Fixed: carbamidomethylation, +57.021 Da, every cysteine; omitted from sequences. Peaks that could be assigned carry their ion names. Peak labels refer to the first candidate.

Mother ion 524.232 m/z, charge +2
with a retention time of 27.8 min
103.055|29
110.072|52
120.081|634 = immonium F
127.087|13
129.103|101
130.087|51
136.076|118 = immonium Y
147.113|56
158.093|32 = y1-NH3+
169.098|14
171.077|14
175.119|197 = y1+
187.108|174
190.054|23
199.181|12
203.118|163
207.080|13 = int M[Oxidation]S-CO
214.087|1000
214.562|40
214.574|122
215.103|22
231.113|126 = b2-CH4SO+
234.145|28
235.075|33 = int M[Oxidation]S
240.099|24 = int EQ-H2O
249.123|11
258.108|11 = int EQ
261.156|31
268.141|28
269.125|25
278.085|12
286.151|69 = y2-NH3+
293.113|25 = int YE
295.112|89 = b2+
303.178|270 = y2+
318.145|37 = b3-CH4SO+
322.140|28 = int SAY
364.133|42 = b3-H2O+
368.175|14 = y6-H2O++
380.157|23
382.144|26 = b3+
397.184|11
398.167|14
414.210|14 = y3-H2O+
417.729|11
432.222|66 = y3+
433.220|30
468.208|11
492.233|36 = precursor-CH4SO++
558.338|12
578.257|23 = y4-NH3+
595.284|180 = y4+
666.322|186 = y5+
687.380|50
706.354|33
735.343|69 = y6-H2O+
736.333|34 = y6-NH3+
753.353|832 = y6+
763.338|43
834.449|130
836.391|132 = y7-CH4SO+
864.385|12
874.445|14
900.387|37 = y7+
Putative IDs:
1. FM[Oxidation]SAYEQR, 99%
PTMs: oxidation on M2
Elemental formula: C45H66N12O15S
Share of listed intensity explained: 58%
Backbone bonds with an ion: 7 of 7
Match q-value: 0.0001
Observed mass: 1046.449 Da

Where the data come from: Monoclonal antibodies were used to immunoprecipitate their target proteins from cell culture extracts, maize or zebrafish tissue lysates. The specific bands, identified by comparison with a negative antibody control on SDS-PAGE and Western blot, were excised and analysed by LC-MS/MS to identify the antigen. Experimental condition: material: SDS-PAGE gel band of immunoprecipitate; treatment: immunoprecipitation with monoclonal antibody; extract: antibody pull-down, in-gel digest. The sample was digested using trypsin. Spectra were acquired by HCD fragmentation.